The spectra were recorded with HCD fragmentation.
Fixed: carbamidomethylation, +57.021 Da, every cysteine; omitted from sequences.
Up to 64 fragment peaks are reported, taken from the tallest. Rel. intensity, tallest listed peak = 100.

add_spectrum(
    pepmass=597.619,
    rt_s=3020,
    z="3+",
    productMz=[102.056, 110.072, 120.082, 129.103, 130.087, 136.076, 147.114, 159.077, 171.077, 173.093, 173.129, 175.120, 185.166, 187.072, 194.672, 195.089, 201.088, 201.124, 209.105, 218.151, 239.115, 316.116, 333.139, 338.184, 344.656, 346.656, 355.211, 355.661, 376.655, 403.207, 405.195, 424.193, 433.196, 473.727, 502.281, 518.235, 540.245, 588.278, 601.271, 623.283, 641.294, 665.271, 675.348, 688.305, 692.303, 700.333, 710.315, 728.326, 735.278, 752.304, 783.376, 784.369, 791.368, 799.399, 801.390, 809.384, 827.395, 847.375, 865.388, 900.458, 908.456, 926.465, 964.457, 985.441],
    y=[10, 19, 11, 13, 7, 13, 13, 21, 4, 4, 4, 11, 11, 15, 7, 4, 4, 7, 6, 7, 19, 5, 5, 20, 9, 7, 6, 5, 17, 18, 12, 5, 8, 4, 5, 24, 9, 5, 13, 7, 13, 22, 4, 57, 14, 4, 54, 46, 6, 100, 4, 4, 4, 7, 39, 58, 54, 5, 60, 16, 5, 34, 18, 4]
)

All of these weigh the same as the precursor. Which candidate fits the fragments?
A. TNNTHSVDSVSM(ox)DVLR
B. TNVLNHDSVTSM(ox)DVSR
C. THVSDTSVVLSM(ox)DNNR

It's C: THVSDTSVVLSM(ox)DNNR. Per candidate, the matched b and y ions number 1 for A, 4 for B and 17 for C.

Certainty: 99%
Fragment assignments: 110.072: immonium H, 173.129: int(LS-CO), 175.120: y1, 201.124: int(LS), 239.115: b2, 333.139: y5++, 338.184: b3, 344.656: y6-CH4SO++, 355.661: b7-H2O++, 376.655: y6++, 403.207: y3, 405.195: b8-H2O++, 424.193: y7-H2O++, 433.196: y7++, 473.727: y8-H2O++, 518.235: y4, 540.245: b5, 601.271: y5-CH4SO, 623.283: b6-H2O, 641.294: b6, 665.271: y5, 688.305: y6-CH4SO, 700.333: a7, 710.315: b7-H2O, 728.326: b7, 735.278: y6-NH3, 752.304: y6, 799.399: a8, 801.390: y7-CH4SO, 809.384: b8-H2O, 827.395: b8, 847.375: y7-H2O, 865.388: y7, 900.458: y8-CH4SO, 908.456: b9-H2O, 926.465: b9, 964.457: y8